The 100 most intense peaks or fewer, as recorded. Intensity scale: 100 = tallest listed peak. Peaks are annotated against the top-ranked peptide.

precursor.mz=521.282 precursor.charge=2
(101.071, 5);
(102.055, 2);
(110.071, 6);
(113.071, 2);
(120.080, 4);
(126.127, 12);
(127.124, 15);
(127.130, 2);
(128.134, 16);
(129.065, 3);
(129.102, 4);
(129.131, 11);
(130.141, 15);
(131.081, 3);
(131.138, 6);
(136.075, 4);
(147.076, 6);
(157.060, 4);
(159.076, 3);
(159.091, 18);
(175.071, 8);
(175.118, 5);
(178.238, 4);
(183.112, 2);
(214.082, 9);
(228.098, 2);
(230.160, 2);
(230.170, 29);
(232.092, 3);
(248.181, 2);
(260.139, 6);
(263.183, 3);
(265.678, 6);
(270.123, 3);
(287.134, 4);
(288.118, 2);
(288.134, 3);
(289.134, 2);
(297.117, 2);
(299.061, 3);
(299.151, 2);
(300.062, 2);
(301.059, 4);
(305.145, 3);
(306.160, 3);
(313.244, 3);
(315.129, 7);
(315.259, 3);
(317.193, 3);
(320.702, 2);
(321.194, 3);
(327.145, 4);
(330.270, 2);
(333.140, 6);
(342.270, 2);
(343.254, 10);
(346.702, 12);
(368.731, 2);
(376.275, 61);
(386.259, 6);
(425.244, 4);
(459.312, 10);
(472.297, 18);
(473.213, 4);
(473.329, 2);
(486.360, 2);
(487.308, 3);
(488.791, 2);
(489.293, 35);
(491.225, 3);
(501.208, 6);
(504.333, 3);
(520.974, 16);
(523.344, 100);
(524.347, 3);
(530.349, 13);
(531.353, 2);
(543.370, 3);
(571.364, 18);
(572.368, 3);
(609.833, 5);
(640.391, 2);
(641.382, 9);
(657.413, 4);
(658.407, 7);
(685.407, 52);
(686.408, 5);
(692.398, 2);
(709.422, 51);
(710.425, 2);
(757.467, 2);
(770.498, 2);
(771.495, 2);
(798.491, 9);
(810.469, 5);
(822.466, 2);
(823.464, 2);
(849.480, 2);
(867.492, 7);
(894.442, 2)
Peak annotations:
immonium F	120.080
reporter	126.127
reporter	127.124
reporter	127.130
reporter	128.134
reporter	129.131
reporter	130.141
internal-GT-CO	131.081
reporter	131.138
a2	147.076
b2-H2O	157.060
internal-GT	159.076
immonium W	159.091
b2	175.071
b3-H2O	214.082
whole tag	230.170
b3	232.092
internal-TW-CO	260.139
internal-TW-H2O	270.123
internal-TW	288.134
a4	305.145
b4-H2O	315.129
b4	333.140
y1	376.275
y5-H2O++	425.244
b5-H2O	501.208
y2	523.344
y2 M+1	524.347
y3-NH3	692.398
y3	709.422
y3 M+1	710.425
y4	810.469
y5-H2O	849.480
y5	867.492
ID: SSGTWFK(+229.16) 98%
Theoretical neutral mass: 1040.5494 Da | Matched intensity: 54% | Cleavages seen: 5 of 6 | Protein's organism: Felis catus | Neutral mass: 1040.549 Da

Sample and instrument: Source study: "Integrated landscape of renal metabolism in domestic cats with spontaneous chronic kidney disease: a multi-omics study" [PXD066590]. The biological source of the sample is Felis catus. The sample: material: kidney medulla. Cleaved with trypsin. Which instrument? Orbitrap Fusion Lumos.